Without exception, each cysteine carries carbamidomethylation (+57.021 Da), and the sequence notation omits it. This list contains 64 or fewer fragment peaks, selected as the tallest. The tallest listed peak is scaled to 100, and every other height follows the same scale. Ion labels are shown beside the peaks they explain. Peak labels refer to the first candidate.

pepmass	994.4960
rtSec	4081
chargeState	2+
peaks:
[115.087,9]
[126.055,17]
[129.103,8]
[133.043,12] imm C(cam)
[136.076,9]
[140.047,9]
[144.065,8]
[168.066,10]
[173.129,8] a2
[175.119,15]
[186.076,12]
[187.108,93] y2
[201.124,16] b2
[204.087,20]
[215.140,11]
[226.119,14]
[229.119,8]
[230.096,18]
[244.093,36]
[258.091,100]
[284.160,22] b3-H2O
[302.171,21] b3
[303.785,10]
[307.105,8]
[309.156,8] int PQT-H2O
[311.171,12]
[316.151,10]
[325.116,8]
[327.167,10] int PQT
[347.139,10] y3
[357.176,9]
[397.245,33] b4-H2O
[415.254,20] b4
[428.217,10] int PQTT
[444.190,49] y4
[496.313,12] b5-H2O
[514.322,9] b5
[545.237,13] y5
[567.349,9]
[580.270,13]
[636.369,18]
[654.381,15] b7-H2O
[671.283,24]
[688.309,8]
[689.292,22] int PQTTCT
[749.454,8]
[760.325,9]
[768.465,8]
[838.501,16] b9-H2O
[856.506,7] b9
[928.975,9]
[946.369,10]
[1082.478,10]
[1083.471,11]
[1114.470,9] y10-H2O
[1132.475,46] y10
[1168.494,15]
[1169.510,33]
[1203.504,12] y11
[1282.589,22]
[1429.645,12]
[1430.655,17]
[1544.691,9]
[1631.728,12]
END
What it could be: {"SITLVGTLAPQTTCTPCPA": 0.99}
Formula: C84H142N22O29S2
Precursor error: +1.0 ppm
Cleavages seen: 10 of 18
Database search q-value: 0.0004
Peptide ends: one end was not made by the enzyme

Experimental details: Sample species: Actinia fragacea. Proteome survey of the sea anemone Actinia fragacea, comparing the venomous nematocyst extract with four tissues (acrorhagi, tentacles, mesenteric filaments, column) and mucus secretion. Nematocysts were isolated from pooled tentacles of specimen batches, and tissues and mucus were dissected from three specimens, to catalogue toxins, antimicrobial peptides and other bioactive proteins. The sample: extract: SDT buffer protein extract, trypsin digest. Proteolysis: trypsin. Setup: Q Exactive HF, HCD.